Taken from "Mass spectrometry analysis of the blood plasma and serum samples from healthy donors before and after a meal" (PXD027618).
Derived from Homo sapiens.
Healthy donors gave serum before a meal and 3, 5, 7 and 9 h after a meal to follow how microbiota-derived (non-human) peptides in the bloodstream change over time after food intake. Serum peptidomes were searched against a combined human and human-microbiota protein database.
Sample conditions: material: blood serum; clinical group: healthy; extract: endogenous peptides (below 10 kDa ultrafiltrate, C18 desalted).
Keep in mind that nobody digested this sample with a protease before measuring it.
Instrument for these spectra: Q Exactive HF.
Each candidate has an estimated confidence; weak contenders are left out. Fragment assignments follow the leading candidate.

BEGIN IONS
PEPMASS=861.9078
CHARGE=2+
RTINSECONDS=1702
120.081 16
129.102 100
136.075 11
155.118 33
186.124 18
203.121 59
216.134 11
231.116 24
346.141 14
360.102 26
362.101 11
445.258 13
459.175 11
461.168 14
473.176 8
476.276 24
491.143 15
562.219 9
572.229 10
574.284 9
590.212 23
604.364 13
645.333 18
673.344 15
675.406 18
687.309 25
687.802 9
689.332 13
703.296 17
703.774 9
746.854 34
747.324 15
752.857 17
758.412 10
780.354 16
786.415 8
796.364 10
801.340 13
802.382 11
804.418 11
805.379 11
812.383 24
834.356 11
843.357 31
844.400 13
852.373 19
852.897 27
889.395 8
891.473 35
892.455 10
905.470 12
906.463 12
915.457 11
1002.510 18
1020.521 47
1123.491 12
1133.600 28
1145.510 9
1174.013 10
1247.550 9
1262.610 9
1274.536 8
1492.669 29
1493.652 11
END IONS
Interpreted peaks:
- 476.28: y4
- 604.36: y5 +K
- 675.41: y6 +A
- 891.47: y8 +SE
- 1020.52: y9 +E
- 1133.60: y10 +I
- 689.33: y12 2+ +DE
- 746.85: y13 2+ +D
- 812.38: y14 2+ +M
- 231.12: b2 +VM
- 346.14: b3 +D
- 461.17: b4 +D
- 590.21: b5 +E
- 703.30: b6 +I
- 1247.55: b11
- 752.86: b13 2+ +KE
- 796.36: b14 2+ +S
- 1002.51: y9-H2O
- 203.12: a2
- 562.22: a5
- 852.90: precursor-H2O 2+
- 360.10: DDE internal
- 362.10: MDD internal
- 491.14: MDDE internal
Ranked matches:
  VMDDEIESEAKKESL [99%]
Precursor error: -1.1 ppm | Share of listed intensity explained: 46% | From protein: Nexilin (NEXN, Q0ZGT2) | Residues: 228-242 | Measured neutral mass: 1721.801 Da | Order taken from the database: S8-E9, K12-E13